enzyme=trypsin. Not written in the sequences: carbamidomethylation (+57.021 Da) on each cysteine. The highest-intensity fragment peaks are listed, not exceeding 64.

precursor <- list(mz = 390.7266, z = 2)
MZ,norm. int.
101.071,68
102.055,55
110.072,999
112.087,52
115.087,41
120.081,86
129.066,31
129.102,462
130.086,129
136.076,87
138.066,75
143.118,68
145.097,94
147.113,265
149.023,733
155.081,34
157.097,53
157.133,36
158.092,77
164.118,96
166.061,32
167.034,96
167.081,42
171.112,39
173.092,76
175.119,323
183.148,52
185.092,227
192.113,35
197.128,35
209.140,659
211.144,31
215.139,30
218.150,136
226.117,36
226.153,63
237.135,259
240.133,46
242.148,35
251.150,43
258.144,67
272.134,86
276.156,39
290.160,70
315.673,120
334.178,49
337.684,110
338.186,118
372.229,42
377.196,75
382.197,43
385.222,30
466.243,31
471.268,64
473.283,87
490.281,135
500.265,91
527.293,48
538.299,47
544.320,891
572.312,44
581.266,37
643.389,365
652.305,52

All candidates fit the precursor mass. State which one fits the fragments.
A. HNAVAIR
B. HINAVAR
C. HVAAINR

C. Matched b and y ions by option: 2 for A, 3 for B and 5 for C.

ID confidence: high, 98%
Ions assigned: {"110.072": "imm H", "544.320": "y5", "209.140": "a2", "643.389": "y6", "175.119": "y1", "237.135": "b2", "473.283": "y4", "272.134": "y2-NH3", "158.092": "y1-NH3", "290.160": "b3-H2O", "143.118": "internal-VA-CO", "112.087": "imm R-NH3", "527.293": "y5-NH3", "171.112": "internal-VA", "242.148": "internal-VAA", "385.222": "y3-NH3"}